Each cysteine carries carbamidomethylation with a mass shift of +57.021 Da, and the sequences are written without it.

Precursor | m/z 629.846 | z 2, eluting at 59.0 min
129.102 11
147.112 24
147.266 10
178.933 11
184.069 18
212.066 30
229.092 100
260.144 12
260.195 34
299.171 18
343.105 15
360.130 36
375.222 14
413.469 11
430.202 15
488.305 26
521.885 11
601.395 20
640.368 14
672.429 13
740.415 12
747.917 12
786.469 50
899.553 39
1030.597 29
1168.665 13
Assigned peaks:
- y1-H2O, 129.102
- y1, 147.112
- b2-NH3, 212.066
- b2, 229.092
- y2, 260.195
- int. LNA, 299.171
- b3-NH3, 343.105
- b3, 360.130
- y3, 375.222
- y4, 488.305
- y5, 601.395
- y6, 672.429
- y7, 786.469
- y8, 899.553
- y9, 1030.597
Peptide matches:
- NNMLNALLDIK (0.99)
Formula: C54H95N15O17S; Theoretical neutral mass: 1257.6751 Da; Matched intensity: 77%; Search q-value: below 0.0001; Source protein: Poly [ADP-ribose] polymerase 1 (parp-1, Q9N4H4); Taxon: Caenorhabditis elegans; Measured neutral mass: 1257.677 Da; Order not shown by the fragments: none

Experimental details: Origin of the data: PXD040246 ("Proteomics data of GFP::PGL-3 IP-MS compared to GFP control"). Sample origin: Caenorhabditis elegans. The peptides come from proteins digested with trypsin. Precursors were fragmented using HCD; instrument: Orbitrap Exploris 480.